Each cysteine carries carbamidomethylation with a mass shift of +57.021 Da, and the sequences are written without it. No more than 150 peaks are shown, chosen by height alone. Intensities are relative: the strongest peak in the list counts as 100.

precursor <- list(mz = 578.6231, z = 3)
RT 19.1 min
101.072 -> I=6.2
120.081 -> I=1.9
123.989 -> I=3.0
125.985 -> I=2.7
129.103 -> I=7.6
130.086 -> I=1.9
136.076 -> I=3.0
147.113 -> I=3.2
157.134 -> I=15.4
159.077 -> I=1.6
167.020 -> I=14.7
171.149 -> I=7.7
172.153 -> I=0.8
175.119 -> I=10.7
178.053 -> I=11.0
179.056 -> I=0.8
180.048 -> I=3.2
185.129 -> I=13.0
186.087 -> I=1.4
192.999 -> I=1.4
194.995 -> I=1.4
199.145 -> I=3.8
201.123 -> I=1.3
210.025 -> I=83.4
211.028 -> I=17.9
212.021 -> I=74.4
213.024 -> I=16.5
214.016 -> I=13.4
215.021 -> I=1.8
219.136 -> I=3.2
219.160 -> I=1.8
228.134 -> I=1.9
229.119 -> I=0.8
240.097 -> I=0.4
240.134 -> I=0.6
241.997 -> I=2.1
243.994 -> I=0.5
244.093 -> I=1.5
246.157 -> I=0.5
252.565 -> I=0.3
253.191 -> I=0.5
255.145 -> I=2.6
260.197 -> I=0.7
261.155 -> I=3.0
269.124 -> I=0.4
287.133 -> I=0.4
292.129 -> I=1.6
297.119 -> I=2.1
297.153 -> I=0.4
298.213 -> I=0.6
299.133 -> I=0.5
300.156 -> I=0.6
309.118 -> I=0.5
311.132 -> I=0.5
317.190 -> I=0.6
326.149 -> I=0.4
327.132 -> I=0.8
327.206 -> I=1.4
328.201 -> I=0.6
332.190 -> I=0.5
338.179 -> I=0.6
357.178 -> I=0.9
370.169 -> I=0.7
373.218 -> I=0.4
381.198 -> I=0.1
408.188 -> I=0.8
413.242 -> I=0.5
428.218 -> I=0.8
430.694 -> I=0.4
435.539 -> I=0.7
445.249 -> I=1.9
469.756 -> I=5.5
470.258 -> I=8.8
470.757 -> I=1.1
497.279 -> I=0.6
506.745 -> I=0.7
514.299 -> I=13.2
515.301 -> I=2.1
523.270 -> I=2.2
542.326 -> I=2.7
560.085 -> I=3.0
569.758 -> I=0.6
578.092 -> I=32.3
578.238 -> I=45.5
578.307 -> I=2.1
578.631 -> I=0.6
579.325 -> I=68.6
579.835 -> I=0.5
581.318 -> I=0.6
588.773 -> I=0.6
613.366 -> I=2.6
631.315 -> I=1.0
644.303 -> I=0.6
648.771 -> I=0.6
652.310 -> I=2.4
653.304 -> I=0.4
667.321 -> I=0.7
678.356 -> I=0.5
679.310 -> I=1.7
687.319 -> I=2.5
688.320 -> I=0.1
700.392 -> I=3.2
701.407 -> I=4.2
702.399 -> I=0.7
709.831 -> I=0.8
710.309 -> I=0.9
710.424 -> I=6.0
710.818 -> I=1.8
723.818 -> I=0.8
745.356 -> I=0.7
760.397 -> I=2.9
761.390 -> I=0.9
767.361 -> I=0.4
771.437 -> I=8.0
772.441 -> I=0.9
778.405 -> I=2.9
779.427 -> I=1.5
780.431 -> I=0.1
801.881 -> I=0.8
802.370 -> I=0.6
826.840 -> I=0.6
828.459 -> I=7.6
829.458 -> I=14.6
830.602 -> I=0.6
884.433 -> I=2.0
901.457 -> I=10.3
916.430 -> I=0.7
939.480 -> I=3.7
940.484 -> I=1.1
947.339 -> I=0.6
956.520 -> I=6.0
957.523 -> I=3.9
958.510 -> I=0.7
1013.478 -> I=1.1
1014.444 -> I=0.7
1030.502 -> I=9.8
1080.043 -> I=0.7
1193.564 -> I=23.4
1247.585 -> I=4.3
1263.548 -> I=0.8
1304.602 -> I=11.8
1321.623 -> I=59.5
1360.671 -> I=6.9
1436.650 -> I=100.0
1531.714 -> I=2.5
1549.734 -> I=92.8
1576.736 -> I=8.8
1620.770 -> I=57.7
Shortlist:
  LAIDQYEGGRGEQAAR (99%)
Mods: none | Chemical formula: C72H116N24O26 | Theoretical neutral mass: 1732.8493 Da | Mass error: -1.0 ppm | Protein match: Thioredoxin domain containing protein (ACA1_235540, L8H3M5) | Measured neutral mass: 1732.847 Da | Order not shown by the fragments: G8-R10, G11-E12
Peak labels: 101.07 is imm Q | 136.08 is imm Y | 157.13 is a2 | 175.12 is y1 | 185.13 is b2 | 201.12 is int(ID-CO) | 229.12 is int(ID) | 244.09 is int(DQ) | 246.16 is y2 | 292.13 is int(QY) | 298.21 is b3 | 300.16 is int(AID) | 317.19 is y3 | 357.18 is int(IDQ) | 413.24 is b4 | 445.25 is y4 | 506.75 is y10-H2O++ | 588.77 is y11-NH3++ | 631.32 is y6 | 652.31 is y12-H2O++ | 710.31 is y13-NH3++ | 801.88 is y15-H2O++ | 802.37 is y15-NH3++ | 884.43 is y9-NH3 | 901.46 is y9 | 1013.48 is y10-NH3 | 1030.50 is y10 | 1193.56 is y11 | 1304.60 is y12-NH3 | 1321.62 is y12 | 1436.65 is y13 | 1531.71 is y14-H2O | 1549.73 is y14 | 1620.77 is y15

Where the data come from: The origin of the sample is Acanthamoeba castellanii str. Neff. Recorded for this sample: strain: Neff; material: purified mature cyst walls. The sample was digested using trypsin.